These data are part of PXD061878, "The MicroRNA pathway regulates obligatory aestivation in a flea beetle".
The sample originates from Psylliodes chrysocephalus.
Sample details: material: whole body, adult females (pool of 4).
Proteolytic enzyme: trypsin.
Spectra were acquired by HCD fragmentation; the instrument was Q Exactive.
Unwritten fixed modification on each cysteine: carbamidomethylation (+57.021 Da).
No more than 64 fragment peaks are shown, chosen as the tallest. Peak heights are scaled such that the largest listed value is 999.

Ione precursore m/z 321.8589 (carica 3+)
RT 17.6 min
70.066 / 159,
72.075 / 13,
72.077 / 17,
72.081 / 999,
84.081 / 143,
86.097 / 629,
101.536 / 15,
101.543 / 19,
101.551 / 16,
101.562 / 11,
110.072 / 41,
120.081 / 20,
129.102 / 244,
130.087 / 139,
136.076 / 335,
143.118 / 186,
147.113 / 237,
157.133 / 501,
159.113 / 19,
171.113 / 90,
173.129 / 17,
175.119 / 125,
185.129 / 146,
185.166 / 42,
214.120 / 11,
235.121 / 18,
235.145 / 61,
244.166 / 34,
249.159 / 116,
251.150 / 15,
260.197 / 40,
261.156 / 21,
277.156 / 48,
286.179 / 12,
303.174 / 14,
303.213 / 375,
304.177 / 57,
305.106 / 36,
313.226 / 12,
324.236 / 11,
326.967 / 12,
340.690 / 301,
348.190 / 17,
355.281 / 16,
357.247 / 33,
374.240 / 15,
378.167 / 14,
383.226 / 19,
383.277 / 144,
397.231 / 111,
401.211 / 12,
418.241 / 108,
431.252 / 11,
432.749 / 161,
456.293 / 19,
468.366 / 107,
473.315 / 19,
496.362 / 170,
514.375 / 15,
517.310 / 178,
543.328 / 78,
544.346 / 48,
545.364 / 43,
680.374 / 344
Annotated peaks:
imm V	72.081
imm L/I	86.097
internal-AI-CO	157.133
y2+	303.213
y5+	680.374
imm Y	136.076
y5++	340.690
a2+	143.118
y4+	517.310
y7++	432.749
internal-AI	185.129
imm K-NH3	84.081
y1+	175.119
internal-IY-CO	249.159
y6++	397.231
y3+	418.241
b2+	171.113
internal-IY	277.156
internal-AIY	348.190
internal-YVD	378.167
y3-NH3+	401.211
Putative peptide: VAIYVDKR
Match confidence: 99%
Competing matches: none found
Elemental formula: C44H74N12O12 | Error: -0.0 ppm | Matched intensity: 70% | Protein: NADPH--cytochrome P450 reductase (PSYICH_LOCUS1634, A0A9P0CGC0) | Position in protein: 207-214 | Organism: Psylliodes chrysocephalus